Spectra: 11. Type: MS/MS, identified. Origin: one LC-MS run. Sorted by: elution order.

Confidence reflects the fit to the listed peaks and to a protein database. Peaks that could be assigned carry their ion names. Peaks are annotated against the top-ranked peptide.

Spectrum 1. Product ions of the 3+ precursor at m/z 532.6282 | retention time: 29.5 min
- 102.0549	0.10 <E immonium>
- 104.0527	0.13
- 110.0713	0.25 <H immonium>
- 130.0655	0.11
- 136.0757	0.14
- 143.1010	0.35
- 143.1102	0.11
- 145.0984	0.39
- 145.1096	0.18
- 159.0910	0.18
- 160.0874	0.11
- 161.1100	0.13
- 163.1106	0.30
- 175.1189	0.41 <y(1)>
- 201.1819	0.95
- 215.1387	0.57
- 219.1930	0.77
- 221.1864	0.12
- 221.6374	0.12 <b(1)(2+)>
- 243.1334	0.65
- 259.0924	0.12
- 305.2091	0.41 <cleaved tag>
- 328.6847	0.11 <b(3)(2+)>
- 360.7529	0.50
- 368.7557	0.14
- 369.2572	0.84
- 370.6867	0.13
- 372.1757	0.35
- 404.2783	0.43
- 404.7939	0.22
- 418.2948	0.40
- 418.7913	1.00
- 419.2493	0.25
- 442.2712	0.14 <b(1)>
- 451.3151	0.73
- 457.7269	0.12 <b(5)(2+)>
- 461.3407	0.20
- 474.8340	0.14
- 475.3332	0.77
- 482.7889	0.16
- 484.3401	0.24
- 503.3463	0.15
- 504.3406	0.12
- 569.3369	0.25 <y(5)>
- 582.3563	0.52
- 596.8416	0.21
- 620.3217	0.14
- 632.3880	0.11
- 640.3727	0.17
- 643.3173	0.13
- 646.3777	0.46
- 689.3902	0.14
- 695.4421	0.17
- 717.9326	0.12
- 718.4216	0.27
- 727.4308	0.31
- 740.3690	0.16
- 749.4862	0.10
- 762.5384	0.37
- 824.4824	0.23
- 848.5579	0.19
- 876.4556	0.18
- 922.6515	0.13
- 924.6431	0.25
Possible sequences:
1. [iTRAQ8plex]-HVDEEIPTPVR - 0.90
Modifications: an iTRAQ 8-plex tag on the N-terminus; Calculated mass: 1594.8622 Da; Precursor mass error: +0.4 ppm; Source protein: Elongation factor Tu (C7M84_023238, A0A3R7QM95)

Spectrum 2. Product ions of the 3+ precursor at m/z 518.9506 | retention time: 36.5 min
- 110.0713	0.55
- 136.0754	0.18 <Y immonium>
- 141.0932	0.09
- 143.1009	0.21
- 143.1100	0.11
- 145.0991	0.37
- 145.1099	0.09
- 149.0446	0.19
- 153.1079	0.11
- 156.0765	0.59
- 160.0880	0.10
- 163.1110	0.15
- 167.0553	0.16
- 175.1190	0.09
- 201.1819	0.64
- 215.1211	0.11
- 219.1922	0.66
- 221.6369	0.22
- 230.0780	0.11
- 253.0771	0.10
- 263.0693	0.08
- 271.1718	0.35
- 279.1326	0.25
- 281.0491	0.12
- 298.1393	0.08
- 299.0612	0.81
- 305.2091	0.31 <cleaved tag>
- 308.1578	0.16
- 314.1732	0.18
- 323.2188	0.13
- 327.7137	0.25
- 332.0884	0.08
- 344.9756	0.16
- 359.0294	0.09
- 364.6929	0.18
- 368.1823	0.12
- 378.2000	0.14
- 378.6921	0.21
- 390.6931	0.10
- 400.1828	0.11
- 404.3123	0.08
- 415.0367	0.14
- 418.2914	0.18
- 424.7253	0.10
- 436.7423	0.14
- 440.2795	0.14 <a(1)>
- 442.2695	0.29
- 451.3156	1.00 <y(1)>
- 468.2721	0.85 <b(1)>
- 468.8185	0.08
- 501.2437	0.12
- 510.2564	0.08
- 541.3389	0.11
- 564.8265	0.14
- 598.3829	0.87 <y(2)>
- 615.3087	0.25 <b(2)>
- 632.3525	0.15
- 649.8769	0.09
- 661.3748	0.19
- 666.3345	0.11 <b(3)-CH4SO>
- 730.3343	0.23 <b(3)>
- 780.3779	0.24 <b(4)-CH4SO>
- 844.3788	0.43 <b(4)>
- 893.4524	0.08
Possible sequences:
1. [iTRAQ8plex]-YM[Oxidation]DNIFK[iTRAQ8plex] - 0.99
Modifications: an iTRAQ 8-plex tag on the N-terminus, oxidation on M2 and an iTRAQ 8-plex tag on K7; Calculated mass: 1553.8373 Da; Precursor mass error: -4.7 ppm

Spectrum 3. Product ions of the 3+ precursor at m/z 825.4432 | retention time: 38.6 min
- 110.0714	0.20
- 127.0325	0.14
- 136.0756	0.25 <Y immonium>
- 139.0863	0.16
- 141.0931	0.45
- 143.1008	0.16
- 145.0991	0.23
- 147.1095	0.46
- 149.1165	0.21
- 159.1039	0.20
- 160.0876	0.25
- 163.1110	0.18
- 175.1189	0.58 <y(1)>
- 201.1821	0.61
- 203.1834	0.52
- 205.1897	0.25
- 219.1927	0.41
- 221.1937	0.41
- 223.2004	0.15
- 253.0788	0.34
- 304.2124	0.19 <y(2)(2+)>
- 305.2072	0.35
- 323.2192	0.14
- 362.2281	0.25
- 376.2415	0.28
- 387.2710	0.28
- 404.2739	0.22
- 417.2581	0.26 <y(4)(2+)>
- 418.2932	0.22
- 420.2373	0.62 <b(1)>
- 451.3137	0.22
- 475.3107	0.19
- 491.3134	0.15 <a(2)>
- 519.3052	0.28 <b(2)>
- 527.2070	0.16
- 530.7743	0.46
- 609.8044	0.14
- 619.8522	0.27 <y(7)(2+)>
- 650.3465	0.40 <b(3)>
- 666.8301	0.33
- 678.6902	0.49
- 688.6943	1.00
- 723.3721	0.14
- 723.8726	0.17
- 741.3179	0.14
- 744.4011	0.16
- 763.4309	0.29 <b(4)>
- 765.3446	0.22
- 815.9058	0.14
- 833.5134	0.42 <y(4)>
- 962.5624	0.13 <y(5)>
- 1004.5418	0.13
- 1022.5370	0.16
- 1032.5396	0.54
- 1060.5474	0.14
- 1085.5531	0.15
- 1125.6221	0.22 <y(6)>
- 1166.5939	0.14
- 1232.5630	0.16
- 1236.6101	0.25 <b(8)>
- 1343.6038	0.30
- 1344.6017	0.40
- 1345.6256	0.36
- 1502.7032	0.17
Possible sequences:
1. [iTRAQ8plex]-DVMLTQEDIYEPEK[iTRAQ8plex]R - 0.99
Modifications: an iTRAQ 8-plex tag on the N-terminus and an iTRAQ 8-plex tag on K14; Calculated mass: 2473.2984 Da; Precursor mass error: +3.8 ppm

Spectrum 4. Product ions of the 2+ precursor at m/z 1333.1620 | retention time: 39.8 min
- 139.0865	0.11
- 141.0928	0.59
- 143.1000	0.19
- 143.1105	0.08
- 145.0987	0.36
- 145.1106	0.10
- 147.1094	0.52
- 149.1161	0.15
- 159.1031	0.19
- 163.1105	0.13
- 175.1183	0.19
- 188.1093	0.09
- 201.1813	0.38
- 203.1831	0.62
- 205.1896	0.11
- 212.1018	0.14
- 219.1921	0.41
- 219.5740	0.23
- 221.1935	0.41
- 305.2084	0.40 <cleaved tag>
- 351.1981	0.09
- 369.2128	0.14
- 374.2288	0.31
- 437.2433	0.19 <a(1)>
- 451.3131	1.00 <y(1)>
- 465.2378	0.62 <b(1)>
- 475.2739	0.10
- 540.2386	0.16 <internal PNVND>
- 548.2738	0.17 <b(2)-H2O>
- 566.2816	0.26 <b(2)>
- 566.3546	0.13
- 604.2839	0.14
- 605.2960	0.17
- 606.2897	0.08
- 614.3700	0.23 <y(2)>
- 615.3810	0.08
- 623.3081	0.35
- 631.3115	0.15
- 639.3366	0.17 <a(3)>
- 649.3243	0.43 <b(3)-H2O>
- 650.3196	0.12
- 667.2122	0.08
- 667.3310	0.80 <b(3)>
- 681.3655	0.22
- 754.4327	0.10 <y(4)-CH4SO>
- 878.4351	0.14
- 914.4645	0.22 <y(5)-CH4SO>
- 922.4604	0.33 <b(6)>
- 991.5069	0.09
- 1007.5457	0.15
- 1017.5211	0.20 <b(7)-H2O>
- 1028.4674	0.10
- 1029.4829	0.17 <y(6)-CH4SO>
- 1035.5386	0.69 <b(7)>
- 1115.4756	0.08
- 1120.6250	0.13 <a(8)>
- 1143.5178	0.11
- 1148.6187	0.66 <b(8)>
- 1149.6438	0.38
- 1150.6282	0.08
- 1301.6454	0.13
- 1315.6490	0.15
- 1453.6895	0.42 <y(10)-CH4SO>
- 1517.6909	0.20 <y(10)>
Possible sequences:
1. [iTRAQ8plex]-C[Carbamidomethyl]TTPGTLIPNVNDC[Carbamidomethyl]GM[Oxidation]YK[iTRAQ8plex] - 0.90
Modifications: an iTRAQ 8-plex tag on the N-terminus, carbamidomethylation on C1, carbamidomethylation on C14, oxidation on M16 and an iTRAQ 8-plex tag on K18; Calculated mass: 2664.3171 Da; Precursor mass error: -2.9 ppm

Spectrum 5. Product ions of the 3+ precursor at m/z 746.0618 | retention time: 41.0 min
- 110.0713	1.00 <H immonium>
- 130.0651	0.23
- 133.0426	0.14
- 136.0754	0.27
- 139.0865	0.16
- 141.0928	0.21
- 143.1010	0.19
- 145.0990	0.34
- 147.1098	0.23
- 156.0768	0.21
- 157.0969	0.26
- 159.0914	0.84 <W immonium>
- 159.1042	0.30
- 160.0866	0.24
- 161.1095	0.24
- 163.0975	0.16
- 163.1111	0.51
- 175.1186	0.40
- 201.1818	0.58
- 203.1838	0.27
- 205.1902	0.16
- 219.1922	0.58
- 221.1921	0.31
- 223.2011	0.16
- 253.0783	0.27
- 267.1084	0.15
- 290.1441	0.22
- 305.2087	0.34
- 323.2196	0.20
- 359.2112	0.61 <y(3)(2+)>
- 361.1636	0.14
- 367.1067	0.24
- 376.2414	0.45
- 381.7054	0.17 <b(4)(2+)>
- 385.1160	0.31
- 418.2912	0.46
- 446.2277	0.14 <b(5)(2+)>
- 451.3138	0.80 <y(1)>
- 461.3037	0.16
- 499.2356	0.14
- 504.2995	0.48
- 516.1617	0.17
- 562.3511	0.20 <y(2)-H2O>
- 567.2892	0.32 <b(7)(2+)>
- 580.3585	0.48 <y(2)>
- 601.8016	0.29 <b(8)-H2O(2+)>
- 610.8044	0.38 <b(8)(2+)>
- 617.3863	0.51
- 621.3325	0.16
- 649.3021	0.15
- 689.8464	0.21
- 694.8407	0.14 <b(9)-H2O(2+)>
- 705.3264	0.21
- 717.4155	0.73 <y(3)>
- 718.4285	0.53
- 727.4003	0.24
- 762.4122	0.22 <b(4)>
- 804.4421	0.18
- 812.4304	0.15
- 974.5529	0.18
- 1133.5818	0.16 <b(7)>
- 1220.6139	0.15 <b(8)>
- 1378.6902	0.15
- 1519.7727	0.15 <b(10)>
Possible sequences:
1. [iTRAQ8plex]-RDADELESWIHEK[iTRAQ8plex] - 0.99
Modifications: an iTRAQ 8-plex tag on the N-terminus and an iTRAQ 8-plex tag on K13; Calculated mass: 2235.1745 Da; Precursor mass error: -4.9 ppm; Source protein: Spectrin alpha chain (C7M84_018870, A0A3R7LUE4)

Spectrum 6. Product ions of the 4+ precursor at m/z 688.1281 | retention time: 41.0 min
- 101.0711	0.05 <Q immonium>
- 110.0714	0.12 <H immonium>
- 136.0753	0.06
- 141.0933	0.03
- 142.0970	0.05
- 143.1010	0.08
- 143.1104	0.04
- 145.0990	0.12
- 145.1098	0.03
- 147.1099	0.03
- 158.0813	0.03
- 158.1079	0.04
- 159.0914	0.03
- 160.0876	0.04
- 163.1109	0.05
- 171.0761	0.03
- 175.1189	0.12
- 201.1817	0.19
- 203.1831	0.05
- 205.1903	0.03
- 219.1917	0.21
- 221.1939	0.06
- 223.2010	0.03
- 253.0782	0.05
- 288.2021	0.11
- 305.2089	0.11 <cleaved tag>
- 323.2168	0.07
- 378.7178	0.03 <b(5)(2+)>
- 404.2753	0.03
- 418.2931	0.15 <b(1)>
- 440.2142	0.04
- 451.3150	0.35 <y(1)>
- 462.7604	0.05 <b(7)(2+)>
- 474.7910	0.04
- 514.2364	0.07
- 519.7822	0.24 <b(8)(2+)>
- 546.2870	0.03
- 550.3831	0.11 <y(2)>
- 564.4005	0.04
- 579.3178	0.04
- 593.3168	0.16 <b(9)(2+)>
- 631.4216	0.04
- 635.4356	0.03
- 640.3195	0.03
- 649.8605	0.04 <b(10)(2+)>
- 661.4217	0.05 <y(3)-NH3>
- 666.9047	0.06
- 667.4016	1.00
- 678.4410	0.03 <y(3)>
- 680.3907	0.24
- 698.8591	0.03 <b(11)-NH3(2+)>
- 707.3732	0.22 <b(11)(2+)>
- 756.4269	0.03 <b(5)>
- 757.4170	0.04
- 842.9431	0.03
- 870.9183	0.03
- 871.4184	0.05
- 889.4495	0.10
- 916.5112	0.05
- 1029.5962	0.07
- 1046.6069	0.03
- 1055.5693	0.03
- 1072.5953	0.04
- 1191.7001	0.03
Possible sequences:
1. [iTRAQ8plex]-LHGGSPANFLDVGGGATSEQVK[iTRAQ8plex] - 0.90
Modifications: an iTRAQ 8-plex tag on the N-terminus and an iTRAQ 8-plex tag on K22; Calculated mass: 2748.4656 Da; Precursor mass error: +6.4 ppm; Source protein: Succinate--CoA ligase [ADP-forming] subunit beta, mitochondrial (C7M84_000500, A0A3R7SY44)

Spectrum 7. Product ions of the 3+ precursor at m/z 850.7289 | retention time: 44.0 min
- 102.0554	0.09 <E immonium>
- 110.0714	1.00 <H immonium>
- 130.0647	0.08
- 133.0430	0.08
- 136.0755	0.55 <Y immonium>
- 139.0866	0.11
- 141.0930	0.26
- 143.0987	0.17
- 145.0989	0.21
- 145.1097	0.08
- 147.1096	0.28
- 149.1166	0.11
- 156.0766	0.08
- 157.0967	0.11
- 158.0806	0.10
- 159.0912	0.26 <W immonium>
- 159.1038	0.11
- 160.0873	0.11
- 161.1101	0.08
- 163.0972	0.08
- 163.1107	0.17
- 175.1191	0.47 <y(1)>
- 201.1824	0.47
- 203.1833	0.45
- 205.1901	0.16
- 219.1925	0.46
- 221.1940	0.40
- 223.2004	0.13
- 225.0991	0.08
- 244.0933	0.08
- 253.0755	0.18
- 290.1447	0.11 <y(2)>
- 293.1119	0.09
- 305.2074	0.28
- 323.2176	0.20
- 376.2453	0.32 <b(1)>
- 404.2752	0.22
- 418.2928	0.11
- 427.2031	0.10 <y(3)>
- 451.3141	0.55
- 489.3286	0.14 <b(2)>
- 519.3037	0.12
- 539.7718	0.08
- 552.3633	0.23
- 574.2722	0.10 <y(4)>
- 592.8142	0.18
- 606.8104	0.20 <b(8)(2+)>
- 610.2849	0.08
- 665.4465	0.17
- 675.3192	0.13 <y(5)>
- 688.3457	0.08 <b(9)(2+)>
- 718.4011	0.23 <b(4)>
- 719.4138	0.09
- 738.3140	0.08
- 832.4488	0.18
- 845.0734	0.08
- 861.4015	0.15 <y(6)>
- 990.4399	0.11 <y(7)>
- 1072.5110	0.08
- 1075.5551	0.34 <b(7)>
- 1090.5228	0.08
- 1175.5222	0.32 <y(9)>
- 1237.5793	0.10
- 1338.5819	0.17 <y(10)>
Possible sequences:
1. [iTRAQ8plex]-AINDLEDHYGQEWTFHDR - 0.90
Modifications: an iTRAQ 8-plex tag on the N-terminus; Calculated mass: 2549.1878 Da; Precursor mass error: -9.0 ppm

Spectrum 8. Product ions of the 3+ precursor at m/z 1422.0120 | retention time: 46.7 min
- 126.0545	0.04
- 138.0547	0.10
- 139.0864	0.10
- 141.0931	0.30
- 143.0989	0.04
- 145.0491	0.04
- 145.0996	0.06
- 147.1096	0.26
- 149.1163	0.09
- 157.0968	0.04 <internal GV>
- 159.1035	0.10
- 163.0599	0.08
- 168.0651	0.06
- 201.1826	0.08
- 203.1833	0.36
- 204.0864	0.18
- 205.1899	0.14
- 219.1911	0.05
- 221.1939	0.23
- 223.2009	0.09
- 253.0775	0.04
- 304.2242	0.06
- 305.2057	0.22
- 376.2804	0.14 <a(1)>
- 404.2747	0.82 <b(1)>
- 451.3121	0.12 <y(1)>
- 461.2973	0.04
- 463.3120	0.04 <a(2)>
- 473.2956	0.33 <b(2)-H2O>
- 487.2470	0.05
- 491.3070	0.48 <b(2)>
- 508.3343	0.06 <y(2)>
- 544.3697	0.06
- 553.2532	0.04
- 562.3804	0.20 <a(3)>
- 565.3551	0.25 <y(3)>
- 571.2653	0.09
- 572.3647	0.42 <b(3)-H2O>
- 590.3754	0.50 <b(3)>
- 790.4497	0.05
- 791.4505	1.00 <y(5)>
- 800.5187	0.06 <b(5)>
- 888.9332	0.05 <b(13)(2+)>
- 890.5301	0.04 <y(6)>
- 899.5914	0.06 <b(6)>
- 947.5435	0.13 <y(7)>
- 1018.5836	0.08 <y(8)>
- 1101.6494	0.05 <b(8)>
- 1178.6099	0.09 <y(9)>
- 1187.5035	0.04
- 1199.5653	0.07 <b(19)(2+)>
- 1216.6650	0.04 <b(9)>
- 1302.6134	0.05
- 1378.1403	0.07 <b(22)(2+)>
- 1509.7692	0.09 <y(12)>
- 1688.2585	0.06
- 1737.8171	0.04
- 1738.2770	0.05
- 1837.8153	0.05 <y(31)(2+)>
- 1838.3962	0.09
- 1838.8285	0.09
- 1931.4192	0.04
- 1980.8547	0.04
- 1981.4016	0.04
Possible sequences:
1. [iTRAQ8plex]-VSVPIVSDDEC[Carbamidomethyl]RDAYGQSDIEDSMIC[Carbamidomethyl]AGVPEGGK[iTRAQ8plex] - 0.99
Modifications: an iTRAQ 8-plex tag on the N-terminus, carbamidomethylation on C11, carbamidomethylation on C26 and an iTRAQ 8-plex tag on K34; Calculated mass: 4263.0231 Da; Precursor mass error: -2.1 ppm

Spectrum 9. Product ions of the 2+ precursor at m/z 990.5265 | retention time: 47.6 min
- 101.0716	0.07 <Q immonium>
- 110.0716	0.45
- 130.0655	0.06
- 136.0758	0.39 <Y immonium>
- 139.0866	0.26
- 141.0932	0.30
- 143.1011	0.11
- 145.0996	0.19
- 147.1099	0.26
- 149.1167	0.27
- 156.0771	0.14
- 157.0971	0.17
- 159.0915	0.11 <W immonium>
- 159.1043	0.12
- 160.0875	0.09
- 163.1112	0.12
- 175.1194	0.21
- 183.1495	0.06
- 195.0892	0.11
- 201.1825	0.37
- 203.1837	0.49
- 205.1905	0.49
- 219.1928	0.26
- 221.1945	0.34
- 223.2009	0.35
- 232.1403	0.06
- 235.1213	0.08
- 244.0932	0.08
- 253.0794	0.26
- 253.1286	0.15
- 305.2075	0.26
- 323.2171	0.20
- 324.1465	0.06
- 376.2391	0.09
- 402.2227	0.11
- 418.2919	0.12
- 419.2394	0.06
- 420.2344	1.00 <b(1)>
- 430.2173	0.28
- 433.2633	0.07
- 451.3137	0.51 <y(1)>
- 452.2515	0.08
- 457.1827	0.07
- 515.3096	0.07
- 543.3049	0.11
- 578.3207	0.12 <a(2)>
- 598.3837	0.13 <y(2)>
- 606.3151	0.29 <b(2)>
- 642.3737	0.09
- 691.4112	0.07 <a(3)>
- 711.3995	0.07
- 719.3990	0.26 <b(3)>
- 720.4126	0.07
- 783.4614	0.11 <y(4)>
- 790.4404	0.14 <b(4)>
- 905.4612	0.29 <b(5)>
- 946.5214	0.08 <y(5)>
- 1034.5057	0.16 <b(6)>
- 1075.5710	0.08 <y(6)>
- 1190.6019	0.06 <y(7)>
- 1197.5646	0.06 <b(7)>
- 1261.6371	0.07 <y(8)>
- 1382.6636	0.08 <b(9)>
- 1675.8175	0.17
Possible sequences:
1. [iTRAQ8plex]-DWLADEYGQFK[iTRAQ8plex] - 0.90
Modifications: an iTRAQ 8-plex tag on the N-terminus and an iTRAQ 8-plex tag on K11; Calculated mass: 1979.0250 Da; Precursor mass error: +6.8 ppm; Source protein: Putative acid sphingomyelinase-like phosphodiesterase 3b (C7M84_006065, A0A3R7QRD7)

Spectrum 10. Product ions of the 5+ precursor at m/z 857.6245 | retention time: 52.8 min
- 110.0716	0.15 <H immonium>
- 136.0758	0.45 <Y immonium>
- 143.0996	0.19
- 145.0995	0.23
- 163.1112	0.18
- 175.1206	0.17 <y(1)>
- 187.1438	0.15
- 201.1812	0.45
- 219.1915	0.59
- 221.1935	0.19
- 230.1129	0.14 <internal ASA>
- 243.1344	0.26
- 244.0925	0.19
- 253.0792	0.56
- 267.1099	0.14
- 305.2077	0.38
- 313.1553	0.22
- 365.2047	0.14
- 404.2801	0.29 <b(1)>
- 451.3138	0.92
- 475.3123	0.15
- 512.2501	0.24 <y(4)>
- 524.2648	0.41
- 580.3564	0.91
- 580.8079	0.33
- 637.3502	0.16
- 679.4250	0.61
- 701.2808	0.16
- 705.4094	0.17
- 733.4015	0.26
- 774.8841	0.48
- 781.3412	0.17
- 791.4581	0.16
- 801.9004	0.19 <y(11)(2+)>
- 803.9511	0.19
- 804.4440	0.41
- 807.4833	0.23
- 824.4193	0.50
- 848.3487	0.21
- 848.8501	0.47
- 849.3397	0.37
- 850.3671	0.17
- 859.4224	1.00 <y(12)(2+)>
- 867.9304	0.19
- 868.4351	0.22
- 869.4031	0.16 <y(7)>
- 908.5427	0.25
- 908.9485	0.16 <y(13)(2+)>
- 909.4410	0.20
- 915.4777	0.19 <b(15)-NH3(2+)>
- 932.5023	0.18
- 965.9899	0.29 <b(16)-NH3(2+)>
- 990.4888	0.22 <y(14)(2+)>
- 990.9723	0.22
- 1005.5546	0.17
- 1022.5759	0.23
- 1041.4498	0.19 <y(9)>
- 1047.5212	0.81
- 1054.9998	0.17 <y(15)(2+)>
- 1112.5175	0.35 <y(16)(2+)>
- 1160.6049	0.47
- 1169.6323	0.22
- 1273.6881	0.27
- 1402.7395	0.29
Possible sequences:
1. [iTRAQ8plex]-VVSNFASAHDTNVSLTIDEYVDEK[iTRAQ8plex]GDEIDSSYR - 0.90
Modifications: an iTRAQ 8-plex tag on the N-terminus and an iTRAQ 8-plex tag on K24; Calculated mass: 4283.0967 Da; Precursor mass error: -2.5 ppm
Another precursor seems to contribute: [iTRAQ8plex]-GLEEAQDILEFNTQVEK[iTRAQ8plex] [z=3] - b(4) 733.4015, b(5) 804.4440, y(5) 908.5427, b(6) 932.5023, y(6) 1022.5759, b(10) 1402.7395

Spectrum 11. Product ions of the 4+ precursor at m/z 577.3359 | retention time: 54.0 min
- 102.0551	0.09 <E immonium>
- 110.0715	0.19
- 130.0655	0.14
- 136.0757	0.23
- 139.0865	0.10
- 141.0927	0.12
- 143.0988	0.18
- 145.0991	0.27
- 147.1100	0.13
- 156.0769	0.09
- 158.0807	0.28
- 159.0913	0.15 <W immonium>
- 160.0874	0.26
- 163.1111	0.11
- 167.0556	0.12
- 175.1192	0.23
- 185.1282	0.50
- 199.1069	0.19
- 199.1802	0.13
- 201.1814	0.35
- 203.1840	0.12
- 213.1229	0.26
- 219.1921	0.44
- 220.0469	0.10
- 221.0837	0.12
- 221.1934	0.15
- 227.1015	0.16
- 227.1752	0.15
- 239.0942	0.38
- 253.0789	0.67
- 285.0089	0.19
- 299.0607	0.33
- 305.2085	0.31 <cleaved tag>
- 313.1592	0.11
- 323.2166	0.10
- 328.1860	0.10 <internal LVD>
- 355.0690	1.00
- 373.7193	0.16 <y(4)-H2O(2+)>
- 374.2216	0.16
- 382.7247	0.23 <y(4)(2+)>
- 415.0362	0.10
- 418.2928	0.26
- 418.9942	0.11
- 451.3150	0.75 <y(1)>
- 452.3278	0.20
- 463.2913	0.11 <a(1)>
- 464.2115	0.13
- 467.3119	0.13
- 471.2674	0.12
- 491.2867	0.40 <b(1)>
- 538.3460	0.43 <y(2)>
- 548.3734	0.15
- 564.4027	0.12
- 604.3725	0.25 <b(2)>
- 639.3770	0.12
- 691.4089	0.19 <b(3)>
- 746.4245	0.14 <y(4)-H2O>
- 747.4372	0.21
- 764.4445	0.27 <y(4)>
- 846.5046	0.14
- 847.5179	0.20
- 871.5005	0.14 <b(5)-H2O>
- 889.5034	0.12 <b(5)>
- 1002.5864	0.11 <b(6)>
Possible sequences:
1. [iTRAQ8plex]-WISPTILVDVNPESK[iTRAQ8plex] - 0.99
Modifications: an iTRAQ 8-plex tag on the N-terminus and an iTRAQ 8-plex tag on K15; Calculated mass: 2305.3143 Da; Precursor mass error: +0.1 ppm; Source protein: Aldehyde dehydrogenase family 3 member B1 (C7M84_011378, A0A3R7Q7A4)

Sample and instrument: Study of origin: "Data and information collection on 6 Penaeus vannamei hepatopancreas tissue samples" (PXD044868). The sample was prepared from Penaeus vannamei. Hepatopancreas protein extraction, iTRAQ labelling of pooled subgroups (3 per group), LC-MS/MS on a Q Exactive HF. For digestion, trypsin was used. The spectra were recorded on Q Exactive HF.